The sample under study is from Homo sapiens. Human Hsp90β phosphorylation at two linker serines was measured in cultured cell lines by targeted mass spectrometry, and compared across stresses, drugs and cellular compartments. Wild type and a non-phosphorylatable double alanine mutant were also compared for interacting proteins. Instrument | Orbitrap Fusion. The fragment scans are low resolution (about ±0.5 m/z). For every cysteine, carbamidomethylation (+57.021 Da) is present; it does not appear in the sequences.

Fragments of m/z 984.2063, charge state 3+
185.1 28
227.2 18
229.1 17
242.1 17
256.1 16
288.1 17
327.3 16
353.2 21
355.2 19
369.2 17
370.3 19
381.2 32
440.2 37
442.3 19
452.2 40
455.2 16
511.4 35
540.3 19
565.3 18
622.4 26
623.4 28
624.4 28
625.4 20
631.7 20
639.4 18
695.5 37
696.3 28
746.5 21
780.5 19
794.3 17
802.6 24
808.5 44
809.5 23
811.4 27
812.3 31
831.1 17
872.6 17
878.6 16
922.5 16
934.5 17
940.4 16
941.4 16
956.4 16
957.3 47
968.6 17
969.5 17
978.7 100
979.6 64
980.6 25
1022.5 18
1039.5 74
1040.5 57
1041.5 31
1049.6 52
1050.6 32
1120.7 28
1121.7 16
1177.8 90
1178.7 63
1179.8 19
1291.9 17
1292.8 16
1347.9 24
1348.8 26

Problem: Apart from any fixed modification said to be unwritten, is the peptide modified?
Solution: Yes. Mods: a heavy SILAC label on R32.

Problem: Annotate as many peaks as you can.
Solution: 185.1: y1 | 229.1: b2 | 256.1: y2 | 355.2: a4 | 369.2: y3 | 440.2: b5 or y4 | 511.4: y5 | 540.3: a7 | 624.4: y6 | 639.4: b8 | 695.5: y7 | 802.6: b17^2 | 808.5: y8 | 809.5: y8 M+1 | 831.1: b18^2 | 878.6: b19-H2O^2 | 940.4: a11 | 968.6: b11 | 978.7: y10 | 979.6: y10 M+1 | 1039.5: b12 | 1040.5: b12 M+1 | 1049.6: y11 | 1050.6: y11 M+1 | 1120.7: y12 | 1121.7: y12 M+1 | 1177.8: y13 | 1178.7: y13 M+1 | 1291.9: b29^2 | 1347.9: y15

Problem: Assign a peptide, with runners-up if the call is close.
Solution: VEPGGGAAEEAAPPWALGLGAAGLLALAALAR(+10.01)
Match confidence: very strong

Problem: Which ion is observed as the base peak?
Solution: At m/z 978.7: y10, corresponding to the last 10 residues (GLLALAALAR), charge 1+.

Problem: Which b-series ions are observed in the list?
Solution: b2, b8, b11, b12, b17, b18 and b29.

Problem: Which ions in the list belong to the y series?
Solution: y1, y2, y3, y5, y6, y7, y8, y10, y11, y12, y13 and y15.